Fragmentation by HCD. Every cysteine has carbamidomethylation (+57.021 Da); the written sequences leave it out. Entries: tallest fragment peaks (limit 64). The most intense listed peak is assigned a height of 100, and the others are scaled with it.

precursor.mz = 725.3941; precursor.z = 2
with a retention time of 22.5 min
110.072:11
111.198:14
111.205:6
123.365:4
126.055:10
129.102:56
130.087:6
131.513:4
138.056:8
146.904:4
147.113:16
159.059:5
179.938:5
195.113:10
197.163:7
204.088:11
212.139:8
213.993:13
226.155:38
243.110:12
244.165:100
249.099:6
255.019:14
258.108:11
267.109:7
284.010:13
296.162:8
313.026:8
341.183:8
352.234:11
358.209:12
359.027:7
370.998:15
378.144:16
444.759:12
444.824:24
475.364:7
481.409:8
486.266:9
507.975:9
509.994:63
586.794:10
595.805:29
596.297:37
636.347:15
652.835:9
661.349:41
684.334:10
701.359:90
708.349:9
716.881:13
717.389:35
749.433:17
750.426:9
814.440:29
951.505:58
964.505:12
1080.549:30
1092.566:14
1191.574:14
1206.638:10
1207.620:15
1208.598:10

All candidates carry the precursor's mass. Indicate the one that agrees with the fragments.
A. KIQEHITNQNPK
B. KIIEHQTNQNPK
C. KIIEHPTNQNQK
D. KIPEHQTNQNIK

Select A (KIQEHITNQNPK). A count of matched b and y ions gives 15 for A, 11 for B, 3 for C and 5 for D.

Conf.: secure, 99%
Annotated peaks:
mz,ion
244.165,y2
701.359,y6
951.505,y8
129.102,y1-H2O
661.349,y11^2
226.155,y2-H2O
596.297,y10-NH3^2
1080.549,y9
595.805,y10-H2O^2
814.440,y7
749.433,b6
147.113,y1
636.347,b5
1191.574,y10-NH3
1092.566,b9
716.881,parent-NH3^2
243.110,internal-NQ
358.209,y3
964.505,b8
258.108,internal-QE
110.072,imm. H
352.234,b3-H2O
1206.638,b10
1208.598,y10
684.334,y6-NH3
486.266,y4
652.835,y11-NH3^2
341.183,y3-NH3
267.109,internal-EH
249.099,internal-EH-H2O
130.087,y1-NH3